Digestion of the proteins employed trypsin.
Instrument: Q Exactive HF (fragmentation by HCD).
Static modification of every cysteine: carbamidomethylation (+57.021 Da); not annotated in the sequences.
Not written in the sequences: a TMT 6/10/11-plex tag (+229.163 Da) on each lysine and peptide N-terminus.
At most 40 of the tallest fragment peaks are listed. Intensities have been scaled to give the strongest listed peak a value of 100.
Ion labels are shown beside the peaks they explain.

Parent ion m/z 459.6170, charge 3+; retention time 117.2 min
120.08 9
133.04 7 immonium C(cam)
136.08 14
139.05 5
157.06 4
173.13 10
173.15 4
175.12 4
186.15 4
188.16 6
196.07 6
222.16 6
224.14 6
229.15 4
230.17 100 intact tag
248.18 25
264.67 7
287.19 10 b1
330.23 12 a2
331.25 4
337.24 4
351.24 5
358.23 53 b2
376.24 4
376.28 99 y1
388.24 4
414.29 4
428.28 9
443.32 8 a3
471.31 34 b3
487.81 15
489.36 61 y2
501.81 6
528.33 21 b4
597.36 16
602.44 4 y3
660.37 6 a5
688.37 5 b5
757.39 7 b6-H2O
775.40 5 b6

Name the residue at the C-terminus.
Lysine, written K.

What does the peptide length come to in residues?
The peptide has 9 residues.

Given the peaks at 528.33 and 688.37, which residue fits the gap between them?
Here the gap is 160.04, a match for cysteine (C) with carbamidomethylation with its residue mass of 160.03.

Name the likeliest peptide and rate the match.
GAIGCSLIK [almost certain, 99%]

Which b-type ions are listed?
b1, b2, b3, b4, b5 and b6.